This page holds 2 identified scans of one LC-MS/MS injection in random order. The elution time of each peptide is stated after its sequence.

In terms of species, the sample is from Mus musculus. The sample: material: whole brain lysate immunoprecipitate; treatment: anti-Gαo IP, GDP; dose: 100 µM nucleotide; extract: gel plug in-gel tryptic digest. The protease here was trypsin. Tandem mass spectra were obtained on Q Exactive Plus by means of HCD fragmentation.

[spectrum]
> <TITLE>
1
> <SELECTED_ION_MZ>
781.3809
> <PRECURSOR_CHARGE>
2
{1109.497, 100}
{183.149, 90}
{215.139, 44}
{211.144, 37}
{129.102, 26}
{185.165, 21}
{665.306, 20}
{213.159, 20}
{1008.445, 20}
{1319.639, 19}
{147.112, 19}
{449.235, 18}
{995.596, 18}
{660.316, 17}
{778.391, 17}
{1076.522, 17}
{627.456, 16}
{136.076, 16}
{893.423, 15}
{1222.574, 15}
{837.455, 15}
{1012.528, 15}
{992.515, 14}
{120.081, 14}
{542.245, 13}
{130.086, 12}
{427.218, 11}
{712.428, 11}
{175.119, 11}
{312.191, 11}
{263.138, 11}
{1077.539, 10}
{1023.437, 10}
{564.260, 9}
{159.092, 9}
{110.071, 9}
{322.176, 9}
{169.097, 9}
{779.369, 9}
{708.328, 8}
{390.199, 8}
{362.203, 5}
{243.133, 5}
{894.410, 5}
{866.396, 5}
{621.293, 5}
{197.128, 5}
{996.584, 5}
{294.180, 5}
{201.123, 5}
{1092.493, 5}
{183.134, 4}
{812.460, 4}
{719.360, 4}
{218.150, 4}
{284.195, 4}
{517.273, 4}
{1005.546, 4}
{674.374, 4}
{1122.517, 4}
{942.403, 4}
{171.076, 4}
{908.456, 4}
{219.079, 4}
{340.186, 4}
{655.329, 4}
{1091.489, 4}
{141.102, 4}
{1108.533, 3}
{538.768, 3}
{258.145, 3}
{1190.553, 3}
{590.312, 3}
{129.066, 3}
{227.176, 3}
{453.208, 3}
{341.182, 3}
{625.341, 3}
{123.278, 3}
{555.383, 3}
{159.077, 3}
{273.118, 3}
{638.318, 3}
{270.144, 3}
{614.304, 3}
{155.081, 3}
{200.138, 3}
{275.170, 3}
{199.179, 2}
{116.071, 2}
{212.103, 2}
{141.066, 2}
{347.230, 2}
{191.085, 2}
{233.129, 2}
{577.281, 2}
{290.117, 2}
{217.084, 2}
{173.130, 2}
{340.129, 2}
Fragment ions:
129.102 y1-H2O+
130.086 y1-NH3+
147.112 y1+
215.139 a2+
243.133 b2+
258.145 y2-NH3+
275.170 y2+
312.191 a3+
322.176 b3-H2O+
340.186 b3+
362.203 y3+
427.218 internal PITN(+0.98)
449.235 y4+
542.245 internal PITN(+0.98)D
564.260 y5+
655.329 internal PITN(+0.98)DI
660.316 y12++
665.306 y6+
778.391 y7+
893.423 y8+
1008.445 y9+
1091.489 y10-H2O+
1092.493 y10-H2O+ isotope
1109.497 y10+
1222.574 y11+
1319.639 y12+
Leading candidate: ELPITN(+0.98)DITDSSQK (high, 99%)
Recorded at 89.2 min

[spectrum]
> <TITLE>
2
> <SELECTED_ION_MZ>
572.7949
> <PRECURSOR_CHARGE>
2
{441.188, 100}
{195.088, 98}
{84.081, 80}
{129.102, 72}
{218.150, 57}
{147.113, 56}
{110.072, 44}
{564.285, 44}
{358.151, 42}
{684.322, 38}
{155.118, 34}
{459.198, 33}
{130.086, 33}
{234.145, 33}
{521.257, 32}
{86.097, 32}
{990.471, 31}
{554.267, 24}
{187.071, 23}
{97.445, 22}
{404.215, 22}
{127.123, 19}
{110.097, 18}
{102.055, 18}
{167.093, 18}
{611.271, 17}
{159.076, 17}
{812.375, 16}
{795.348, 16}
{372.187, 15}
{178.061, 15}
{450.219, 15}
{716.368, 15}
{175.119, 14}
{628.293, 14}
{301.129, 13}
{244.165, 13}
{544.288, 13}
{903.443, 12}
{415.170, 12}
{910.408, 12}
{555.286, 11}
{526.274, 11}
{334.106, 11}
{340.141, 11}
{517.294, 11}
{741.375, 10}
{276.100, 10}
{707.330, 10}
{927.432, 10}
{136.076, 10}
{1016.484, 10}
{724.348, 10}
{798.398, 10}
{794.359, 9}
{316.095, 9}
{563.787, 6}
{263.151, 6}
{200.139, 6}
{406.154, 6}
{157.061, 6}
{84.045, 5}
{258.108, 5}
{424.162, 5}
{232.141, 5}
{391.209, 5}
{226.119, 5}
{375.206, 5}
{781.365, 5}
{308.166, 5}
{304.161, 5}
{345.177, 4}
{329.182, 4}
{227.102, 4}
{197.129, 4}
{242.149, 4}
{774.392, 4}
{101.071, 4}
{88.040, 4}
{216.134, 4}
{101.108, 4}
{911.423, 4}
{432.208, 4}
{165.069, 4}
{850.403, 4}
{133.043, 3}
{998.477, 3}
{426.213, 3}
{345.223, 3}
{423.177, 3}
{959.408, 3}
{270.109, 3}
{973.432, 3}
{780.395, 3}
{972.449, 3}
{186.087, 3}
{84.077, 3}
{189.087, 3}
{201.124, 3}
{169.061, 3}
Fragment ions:
84.045 E-H2O immonium
84.081 K-NH3 immonium
86.097 L/I immonium
101.071 Q immonium
101.108 K immonium
102.055 E immonium
127.123 a1+
129.102 y1-H2O+
130.086 y1-NH3+
147.113 y1+
155.118 b1+
200.139 y2-H2O+
201.124 y2-NH3+
218.150 y2+
242.149 b2+
258.108 internal GEA
329.182 y3-H2O+
404.215 y4+
517.294 y5+
563.787 precursor-H2O++
564.285 precursor-NH3++
611.271 b5-NH3+
628.293 b5+
724.348 b6-NH3+
741.375 b6+
774.392 y7+
780.395 b7-H2O+
781.365 b7-NH3+
798.398 b7+
903.443 y8+
910.408 b8-NH3+
927.432 b8+
972.449 y9-H2O+
973.432 y9-NH3+
990.471 y9+
998.477 b9+
Leading candidate: (+26.02)-KSEEQIGEAK (fairly high, 90%)
Recorded at 26.7 min